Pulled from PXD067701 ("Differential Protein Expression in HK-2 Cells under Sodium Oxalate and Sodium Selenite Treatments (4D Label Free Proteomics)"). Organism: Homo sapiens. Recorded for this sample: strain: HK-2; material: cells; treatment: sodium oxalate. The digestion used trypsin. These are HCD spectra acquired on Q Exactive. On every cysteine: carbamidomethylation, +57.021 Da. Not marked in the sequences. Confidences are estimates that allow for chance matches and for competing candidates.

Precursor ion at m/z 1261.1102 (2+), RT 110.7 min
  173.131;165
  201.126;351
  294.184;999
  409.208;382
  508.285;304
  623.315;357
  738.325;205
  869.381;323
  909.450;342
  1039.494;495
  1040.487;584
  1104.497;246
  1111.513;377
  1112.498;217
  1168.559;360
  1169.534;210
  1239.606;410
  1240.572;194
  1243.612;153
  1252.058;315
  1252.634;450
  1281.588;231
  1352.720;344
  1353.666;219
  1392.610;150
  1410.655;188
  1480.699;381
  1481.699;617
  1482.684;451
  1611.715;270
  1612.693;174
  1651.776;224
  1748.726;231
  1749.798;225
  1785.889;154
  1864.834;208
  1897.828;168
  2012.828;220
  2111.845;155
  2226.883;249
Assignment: TVLSANADHMAQ[+0.9840]IEGLMDDVDFK - 0.90
Modifications: deamidation on Q12
Elemental formula: C107H169N27O39S2
Monoisotopic mass: 2520.1512 Da
Precursor mass error: +21.6 ppm
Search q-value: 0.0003
Order taken from the database: T1-V2, S4-A7, G15-L16, F22-K23
Labelled peaks: a(2) at 173.131 | b(2) at 201.126 | y(2) at 294.184 | y(3) at 409.208 | y(4) at 508.285 | y(5) at 623.315 | y(6) at 738.325 | y(7) at 869.381 | b(9) at 909.450 | y(9) at 1039.494 | b(10) at 1040.487 | y(20)++ at 1104.497 | b(11) at 1111.513 | b(12) at 1240.572 | p-H2O++ at 1252.058 | y(11) at 1281.588 | b(13) at 1353.666 | y(12)-H2O at 1392.610 | y(12) at 1410.655 | y(13) at 1481.699 | b(14) at 1482.684 | y(14) at 1612.693 | y(15) at 1749.798 | y(16) at 1864.834